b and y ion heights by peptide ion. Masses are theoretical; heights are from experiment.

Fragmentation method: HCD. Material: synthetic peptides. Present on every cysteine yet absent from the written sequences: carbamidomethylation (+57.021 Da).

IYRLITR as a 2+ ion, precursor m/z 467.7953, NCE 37
<pre>
175.119; 100% [y1]
502.335; 45% [y4]
433.256; 29% [b3]
659.424; 26% [b5]
389.251; 21% [y3]
411.253; 19% [y6²⁺]
760.472; 11% [b6]
329.722; 10% [y5²⁺]
546.340; 9% [b4]
</pre>

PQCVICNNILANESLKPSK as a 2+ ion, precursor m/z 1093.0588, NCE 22
<pre>
331.198; 100% [y3]
1854.920; 55% [b16]
598.302; 45% [b5]
485.218; 39% [b4]
1587.816; 35% [y14]
1086.615; 34% [y10]
459.293; 29% [y4]
1700.900; 28% [y15]
980.503; 27% [y17²⁺]
1099.502; 27% [b9]
1212.586; 27% [b10]
973.531; 24% [y9]
902.494; 23% [y8]
1283.624; 21% [b11]
659.409; 20% [y6]
226.119; 18% [b2]
386.149; 16% [b3]
758.332; 15% [b6]
1044.532; 14% [y18²⁺]
1020.006; 13% [b18²⁺]
872.375; 12% [b7]
1427.785; 11% [y13]
1726.825; 10% [b15]
</pre>

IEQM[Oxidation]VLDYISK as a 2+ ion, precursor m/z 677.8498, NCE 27
<pre>
738.403; 100% [y6]
556.786; 97% [y9²⁺]
837.472; 82% [y7]
984.507; 70% [y8]
625.319; 69% [y5]
234.145; 68% [y2]
243.134; 66% [b2]
1112.566; 65% [y9]
510.292; 46% [y4]
371.193; 29% [b3]
617.296; 28% [b5]
1241.608; 27% [y10]
147.113; 20% [y1]
347.229; 18% [y3]
518.228; 18% [b4]
492.757; 7% [y8²⁺]
1008.471; 6% [b8]
</pre>

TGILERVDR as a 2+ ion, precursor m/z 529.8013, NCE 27
<pre>
175.119; 100% [y1]
884.484; 86% [b8]
273.161; 22% [y4²⁺]
272.160; 20% [b3]
545.315; 9% [y4]
389.214; 6% [y3]
514.287; 6% [b5]
479.277; 5% [y8²⁺]
450.767; 5% [y7²⁺]
159.076; 5% [b2]
394.225; 4% [y6²⁺]
290.146; 4% [y2]
385.245; 4% [b4]
670.388; 4% [b6]
769.457; 3% [b7]
674.358; 3% [y5]
787.442; 2% [y6]
337.683; 1% [y5²⁺]
</pre>